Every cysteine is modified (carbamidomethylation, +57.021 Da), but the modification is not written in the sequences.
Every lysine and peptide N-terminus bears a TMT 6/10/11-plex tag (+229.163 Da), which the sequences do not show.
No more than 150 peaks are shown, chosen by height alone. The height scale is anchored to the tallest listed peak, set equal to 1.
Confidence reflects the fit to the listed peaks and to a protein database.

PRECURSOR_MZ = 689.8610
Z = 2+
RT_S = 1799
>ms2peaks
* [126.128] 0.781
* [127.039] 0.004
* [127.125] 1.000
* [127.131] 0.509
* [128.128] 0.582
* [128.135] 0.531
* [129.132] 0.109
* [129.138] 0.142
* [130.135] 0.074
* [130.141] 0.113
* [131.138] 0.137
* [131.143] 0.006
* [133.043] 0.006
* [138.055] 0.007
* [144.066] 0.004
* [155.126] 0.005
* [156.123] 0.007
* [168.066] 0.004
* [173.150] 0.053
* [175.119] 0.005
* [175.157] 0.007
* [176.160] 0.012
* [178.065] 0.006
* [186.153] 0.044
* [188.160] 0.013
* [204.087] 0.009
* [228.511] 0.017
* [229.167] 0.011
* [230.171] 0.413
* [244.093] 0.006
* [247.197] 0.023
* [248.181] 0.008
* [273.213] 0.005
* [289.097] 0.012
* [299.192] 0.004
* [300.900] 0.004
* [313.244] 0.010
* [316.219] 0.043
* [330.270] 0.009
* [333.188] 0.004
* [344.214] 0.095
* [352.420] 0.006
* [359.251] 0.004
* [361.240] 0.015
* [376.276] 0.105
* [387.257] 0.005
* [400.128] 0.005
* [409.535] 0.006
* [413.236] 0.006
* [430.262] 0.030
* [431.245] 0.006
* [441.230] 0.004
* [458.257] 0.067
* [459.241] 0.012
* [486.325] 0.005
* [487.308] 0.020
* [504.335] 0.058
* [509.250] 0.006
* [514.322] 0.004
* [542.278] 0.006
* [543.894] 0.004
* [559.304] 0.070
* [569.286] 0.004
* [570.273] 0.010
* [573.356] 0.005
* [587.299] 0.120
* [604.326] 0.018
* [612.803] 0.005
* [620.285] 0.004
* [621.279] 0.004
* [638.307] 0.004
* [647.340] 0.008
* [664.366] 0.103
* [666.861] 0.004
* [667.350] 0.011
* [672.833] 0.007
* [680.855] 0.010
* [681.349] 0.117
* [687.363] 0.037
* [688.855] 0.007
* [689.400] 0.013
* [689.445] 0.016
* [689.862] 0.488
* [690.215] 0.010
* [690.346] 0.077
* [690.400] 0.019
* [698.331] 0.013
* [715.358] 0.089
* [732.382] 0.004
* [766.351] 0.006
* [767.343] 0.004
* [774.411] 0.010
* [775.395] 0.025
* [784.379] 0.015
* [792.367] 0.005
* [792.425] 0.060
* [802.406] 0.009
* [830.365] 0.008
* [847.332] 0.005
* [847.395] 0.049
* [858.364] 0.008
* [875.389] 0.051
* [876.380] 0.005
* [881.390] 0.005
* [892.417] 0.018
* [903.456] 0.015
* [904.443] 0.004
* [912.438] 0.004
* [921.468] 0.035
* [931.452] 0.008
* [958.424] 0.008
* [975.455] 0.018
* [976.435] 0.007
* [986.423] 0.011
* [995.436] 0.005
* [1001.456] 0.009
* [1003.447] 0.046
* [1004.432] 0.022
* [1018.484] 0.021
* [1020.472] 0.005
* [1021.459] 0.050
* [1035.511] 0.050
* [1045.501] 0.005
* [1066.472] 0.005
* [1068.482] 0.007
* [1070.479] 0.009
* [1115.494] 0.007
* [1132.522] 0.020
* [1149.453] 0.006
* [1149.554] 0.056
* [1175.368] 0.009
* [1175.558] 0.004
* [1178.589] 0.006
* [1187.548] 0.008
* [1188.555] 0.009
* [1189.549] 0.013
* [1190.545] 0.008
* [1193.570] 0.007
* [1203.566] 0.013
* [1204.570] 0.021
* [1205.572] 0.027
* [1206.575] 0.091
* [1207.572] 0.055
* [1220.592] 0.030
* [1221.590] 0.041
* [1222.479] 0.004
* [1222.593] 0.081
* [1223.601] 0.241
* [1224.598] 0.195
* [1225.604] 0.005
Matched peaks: tag reporter at 126.128; tag reporter at 127.125; tag reporter at 127.131; tag reporter at 128.128; tag reporter at 128.135; tag reporter at 129.132; tag reporter at 129.138; tag reporter at 130.135; tag reporter at 130.141; tag reporter at 131.138; tag reporter at 131.143; C(cam) immonium at 133.043; whole tag at 230.171; int(NE) at 244.093; int(QC) at 289.097; a1 at 316.219; b1 at 344.214; y1-17 at 359.251; y1 at 376.276; a2 at 430.262; b2-17 at 441.230; b2 at 458.257; y2-18 at 486.325; y2-17 at 487.308; y2 at 504.335; y6-18(2+) at 509.250; a3 at 559.304; b3-18 at 569.286; b3-17 at 570.273; b3 at 587.299; y3-17 at 647.340; y3 at 664.366; prec-18(2+) at 680.855; prec-17(2+) at 681.349; a4 at 687.363; prec(2+) at 689.862; b4-17 at 698.331; b4 at 715.358; y4-18 at 774.411; y4-17 at 775.395; y4 at 792.425; a5 at 847.395; b5-17 at 858.364; b5 at 875.389; y5-18 at 903.456; y5-17 at 904.443; y5 at 921.468; a6 at 975.455; b6-17 at 986.423; b6 at 1003.447; y6-17 at 1018.484; y6 at 1035.511
Best hit: NNEQCQK (confident)
Modifications: only the fixed ones
Monoisotopic mass: 1377.7076 Da
Precursor mass error: -0.1 ppm
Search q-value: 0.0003
From protein: Copper metallothionein 1-1 (CUP1-1, P0CX80)
Location: 24-30
Taxon: Saccharomyces cerevisiae
Precursor neutral mass: 1377.707 Da
Order not fixed by the main ion series: none

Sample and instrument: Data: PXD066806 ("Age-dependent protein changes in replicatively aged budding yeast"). Origin (species): Saccharomyces cerevisiae. The sample: strain: BY4743 (diploid); material: isolated nuclei. The digestion used trypsin. Run on Q Exactive.